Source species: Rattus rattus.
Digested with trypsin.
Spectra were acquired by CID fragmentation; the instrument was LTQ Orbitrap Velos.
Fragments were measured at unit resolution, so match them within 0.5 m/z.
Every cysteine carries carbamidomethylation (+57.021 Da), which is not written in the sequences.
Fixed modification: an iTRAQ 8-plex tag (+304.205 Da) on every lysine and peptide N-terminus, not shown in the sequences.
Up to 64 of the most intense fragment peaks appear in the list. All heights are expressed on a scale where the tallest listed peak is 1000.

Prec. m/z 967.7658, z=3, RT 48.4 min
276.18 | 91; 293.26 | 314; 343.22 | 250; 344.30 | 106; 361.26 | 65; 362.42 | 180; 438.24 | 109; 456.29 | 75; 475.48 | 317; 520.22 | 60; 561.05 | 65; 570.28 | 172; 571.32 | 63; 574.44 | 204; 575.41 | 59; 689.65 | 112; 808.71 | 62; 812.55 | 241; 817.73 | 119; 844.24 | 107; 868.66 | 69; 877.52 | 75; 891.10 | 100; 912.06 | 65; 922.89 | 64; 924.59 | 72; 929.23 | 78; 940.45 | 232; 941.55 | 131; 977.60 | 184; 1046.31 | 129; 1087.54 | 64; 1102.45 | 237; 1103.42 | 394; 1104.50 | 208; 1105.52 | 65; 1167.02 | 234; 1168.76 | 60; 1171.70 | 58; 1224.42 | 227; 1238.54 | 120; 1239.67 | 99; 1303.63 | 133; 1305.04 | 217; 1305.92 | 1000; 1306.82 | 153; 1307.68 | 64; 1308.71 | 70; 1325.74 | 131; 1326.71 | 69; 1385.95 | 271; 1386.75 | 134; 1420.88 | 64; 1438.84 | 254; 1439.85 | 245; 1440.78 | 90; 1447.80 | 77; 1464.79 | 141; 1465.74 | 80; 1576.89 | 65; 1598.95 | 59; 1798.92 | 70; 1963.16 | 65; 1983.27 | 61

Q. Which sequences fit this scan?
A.
1. GIVDQCCTSICSLYQLENYCN | 99%

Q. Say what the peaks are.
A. 276.18 -> y2-NH3; 293.26 -> y2; 362.42 -> b1; 438.24 -> y3-H2O; 456.29 -> y3; 475.48 -> b2; 570.28 -> y4; 571.32 -> y4 isotope; 574.44 -> b3; 575.41 -> b3 isotope; 689.65 -> b4; 812.55 -> y6; 891.10 -> b13-H2O++; 940.45 -> y7; 941.55 -> y7 isotope; 977.60 -> b6; 1102.45 -> b16++; 1103.42 -> y8; 1104.50 -> y8 isotope; 1167.02 -> b17++; 1238.54 -> b8; 1239.67 -> b8 isotope; 1303.63 -> y10; 1305.04 -> b19++; 1308.71 -> b9-NH3; 1325.74 -> b9; 1326.71 -> b9 isotope; 1420.88 -> b10-H2O; 1438.84 -> b10; 1439.85 -> b10 isotope; 1576.89 -> y12; 1598.95 -> b11; 1798.92 -> b13

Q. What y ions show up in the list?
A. y2, y3, y4, y6, y7, y8, y10 and y12.